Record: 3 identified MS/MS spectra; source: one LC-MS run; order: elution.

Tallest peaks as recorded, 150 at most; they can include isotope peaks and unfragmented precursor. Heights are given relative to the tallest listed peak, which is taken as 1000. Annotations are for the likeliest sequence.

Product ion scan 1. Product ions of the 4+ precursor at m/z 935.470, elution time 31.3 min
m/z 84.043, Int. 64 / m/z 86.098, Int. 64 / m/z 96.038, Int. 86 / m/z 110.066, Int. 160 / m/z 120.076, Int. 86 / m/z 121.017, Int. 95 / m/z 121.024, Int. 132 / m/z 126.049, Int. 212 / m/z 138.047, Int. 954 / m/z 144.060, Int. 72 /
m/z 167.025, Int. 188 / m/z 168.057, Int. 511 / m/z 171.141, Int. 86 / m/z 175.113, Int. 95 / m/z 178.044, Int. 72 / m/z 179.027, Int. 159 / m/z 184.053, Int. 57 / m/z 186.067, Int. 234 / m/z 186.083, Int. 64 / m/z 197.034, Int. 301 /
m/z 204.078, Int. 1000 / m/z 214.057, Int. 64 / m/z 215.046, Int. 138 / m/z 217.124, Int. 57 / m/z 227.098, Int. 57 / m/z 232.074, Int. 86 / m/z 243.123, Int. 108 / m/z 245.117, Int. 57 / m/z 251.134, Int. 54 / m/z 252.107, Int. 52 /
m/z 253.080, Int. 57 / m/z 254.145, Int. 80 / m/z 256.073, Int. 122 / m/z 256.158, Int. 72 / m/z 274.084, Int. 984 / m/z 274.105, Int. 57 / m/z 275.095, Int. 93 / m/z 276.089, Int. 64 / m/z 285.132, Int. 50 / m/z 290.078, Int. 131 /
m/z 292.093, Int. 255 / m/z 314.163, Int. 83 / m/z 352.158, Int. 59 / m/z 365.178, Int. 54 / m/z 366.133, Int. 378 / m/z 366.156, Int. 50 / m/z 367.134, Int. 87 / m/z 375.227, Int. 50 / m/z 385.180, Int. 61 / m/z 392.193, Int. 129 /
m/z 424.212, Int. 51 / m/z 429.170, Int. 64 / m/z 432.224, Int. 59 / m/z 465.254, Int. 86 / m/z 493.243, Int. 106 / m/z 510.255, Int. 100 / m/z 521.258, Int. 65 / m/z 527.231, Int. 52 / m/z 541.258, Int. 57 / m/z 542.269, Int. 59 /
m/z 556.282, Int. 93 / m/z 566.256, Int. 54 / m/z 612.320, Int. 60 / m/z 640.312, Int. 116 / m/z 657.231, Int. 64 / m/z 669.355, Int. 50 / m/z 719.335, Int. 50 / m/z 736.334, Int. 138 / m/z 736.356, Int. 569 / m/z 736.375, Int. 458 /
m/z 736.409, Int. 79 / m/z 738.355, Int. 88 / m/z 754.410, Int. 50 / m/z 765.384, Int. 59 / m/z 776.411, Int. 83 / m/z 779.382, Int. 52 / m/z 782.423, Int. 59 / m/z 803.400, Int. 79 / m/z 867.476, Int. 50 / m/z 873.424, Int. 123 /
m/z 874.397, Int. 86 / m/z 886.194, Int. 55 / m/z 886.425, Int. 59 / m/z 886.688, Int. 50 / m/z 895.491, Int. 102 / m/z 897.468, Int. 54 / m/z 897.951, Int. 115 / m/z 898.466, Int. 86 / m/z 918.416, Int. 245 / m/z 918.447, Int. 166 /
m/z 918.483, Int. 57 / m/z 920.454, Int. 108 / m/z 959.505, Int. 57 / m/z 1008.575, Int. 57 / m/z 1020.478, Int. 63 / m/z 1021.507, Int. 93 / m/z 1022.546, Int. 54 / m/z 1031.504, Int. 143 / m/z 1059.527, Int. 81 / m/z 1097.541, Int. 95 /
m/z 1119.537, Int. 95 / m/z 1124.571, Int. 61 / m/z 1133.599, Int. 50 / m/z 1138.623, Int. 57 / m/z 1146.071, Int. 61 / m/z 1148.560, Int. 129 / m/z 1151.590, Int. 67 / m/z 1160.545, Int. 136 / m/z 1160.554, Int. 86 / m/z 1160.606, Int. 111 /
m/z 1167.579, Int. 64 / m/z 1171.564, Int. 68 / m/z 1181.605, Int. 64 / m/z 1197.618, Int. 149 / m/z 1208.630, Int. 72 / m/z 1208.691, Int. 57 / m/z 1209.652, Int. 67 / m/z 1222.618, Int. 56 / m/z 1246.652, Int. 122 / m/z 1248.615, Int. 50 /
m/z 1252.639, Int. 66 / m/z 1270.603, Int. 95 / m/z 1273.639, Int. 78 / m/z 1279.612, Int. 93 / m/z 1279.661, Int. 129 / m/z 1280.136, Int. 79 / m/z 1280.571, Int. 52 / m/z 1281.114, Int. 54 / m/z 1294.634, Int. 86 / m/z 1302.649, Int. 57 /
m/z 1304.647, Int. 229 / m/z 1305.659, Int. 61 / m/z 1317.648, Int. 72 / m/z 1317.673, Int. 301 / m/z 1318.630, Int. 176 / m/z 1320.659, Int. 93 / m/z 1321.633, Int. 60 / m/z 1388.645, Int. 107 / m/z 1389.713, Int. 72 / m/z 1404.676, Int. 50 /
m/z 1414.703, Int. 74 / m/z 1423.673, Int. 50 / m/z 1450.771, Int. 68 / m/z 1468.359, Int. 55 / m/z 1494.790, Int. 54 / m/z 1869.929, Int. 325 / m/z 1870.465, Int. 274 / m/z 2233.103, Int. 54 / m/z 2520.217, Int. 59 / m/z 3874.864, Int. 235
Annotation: 736.356 is y(6)+; 873.424 is y(7)+; 1020.478 is y(8)+; 1148.560 is y(9)+; 1304.647 is y(11)+; 897.951 is y(15)++; 895.491 is b(9)+; 1008.575 is b(10)+; 1208.630 is b(12)+; 1450.771 is b(14)+; 782.423 is b(15)++; 1021.507 is b(19)++; 779.382 is b(21)+++; 1246.652 is b(23)++; 493.243 is y(4)-NH3+; 719.335 is y(6)-NH3+; 566.256 is y(9)-NH3++; 765.384 is b(8)-NH3+; 86.098 is imm L/I; 1305.659 is y(11)+ M+1
Sequence: VVGFGANHLIEAIELEDHPFFVGVQFHPEFTSR
P(correct): 0.90
Alternatives: none

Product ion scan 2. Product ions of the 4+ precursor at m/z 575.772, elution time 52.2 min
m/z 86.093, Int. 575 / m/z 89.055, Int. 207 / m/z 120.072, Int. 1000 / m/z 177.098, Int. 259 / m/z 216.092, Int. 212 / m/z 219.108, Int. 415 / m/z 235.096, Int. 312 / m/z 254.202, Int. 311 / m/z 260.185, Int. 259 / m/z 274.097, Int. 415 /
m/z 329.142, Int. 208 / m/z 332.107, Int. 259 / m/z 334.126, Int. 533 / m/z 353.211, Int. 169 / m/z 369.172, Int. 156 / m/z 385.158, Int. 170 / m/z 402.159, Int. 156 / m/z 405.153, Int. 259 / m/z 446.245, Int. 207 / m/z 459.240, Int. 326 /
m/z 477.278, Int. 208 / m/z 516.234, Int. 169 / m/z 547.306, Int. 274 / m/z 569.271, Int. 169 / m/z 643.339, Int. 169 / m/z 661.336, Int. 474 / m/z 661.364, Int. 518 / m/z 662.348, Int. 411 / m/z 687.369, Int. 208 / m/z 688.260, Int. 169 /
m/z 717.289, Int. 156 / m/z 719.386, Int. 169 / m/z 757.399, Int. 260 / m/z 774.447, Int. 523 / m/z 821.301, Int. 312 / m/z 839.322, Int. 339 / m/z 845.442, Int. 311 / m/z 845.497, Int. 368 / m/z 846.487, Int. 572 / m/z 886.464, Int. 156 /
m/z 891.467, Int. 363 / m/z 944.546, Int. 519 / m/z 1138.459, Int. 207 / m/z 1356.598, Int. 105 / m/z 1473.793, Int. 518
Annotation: 547.306 is y(5)+; 661.364 is y(6)+; 774.447 is y(7)+; 845.497 is y(8)+; 944.546 is y(9)+; 839.322 is b(8)+; 1138.459 is b(11)+; 1356.598 is b(13)+; 643.339 is y(6)-H2O+; 757.399 is y(7)-NH3+; 821.301 is b(8)-H2O+
Sequence: SGESEDSFIADFAVALNTGEIK
P(correct): 0.90
Alternatives: none

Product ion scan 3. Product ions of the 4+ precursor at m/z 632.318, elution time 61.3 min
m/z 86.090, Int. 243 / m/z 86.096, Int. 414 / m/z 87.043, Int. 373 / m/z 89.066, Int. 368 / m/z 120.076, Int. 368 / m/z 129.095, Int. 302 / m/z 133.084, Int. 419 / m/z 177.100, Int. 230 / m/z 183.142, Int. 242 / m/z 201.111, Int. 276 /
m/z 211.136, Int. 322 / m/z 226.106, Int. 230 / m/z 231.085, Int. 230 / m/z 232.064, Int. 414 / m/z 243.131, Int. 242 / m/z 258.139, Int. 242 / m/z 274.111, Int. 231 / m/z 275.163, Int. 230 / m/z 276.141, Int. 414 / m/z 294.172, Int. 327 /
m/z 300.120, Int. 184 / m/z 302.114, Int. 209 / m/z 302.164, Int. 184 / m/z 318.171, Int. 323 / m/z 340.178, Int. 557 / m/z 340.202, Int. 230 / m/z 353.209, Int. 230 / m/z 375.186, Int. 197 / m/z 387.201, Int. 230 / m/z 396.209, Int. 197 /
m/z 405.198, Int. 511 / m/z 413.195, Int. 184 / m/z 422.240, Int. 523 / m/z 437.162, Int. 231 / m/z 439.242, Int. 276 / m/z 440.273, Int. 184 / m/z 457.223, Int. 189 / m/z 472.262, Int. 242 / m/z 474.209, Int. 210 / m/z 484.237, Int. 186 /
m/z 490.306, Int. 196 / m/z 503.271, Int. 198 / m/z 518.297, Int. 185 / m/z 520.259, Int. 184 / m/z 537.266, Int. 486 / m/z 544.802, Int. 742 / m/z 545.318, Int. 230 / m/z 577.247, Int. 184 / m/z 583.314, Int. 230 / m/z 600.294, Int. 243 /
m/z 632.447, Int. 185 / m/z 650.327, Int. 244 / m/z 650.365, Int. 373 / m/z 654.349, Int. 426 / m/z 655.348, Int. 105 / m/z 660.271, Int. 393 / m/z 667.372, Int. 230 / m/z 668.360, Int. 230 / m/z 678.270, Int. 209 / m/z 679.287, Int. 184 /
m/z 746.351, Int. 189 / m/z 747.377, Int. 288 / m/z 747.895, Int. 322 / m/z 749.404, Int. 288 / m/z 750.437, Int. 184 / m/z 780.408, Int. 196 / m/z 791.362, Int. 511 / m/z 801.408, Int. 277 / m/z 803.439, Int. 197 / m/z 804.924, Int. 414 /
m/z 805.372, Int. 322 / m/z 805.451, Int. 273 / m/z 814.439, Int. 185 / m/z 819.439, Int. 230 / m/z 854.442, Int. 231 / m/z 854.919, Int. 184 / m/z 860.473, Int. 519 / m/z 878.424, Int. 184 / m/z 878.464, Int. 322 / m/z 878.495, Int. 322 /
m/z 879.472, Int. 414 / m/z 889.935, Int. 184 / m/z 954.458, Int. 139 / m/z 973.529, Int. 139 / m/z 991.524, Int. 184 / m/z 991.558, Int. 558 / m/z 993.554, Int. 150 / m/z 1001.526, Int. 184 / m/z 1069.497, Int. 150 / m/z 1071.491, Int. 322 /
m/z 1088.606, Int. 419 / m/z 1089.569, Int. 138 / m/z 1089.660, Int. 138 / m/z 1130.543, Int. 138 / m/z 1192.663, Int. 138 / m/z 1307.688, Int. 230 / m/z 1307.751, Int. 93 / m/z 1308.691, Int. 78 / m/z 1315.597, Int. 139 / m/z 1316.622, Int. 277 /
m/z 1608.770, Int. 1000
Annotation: 294.172 is y(2)+; 1192.663 is y(10)+; 1307.688 is y(11)+; 654.349 is y(11)++; 747.377 is y(13)++; 1608.770 is y(14)+; 854.442 is y(15)++; 889.935 is y(16)++; 954.458 is y(17)++; 518.297 is b(5)+; 650.327 is y(5)-NH3+; 503.271 is y(8)-NH3++; 387.201 is b(4)-H2O+; 801.408 is b(8)-H2O+; 86.096 is imm L/I; 1308.691 is y(11)+ M+1
Sequence: LGFSITEAVDGEDGLNKLEMLFK
P(correct): 0.90
Alternatives: none

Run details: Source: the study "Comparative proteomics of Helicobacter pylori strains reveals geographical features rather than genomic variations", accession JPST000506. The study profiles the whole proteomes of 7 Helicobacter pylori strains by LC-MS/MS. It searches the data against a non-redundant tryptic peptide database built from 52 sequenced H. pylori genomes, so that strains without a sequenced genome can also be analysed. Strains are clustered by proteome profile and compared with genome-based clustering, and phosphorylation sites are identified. The sample: organism: Helicobacter pylori. Cleaved with trypsin.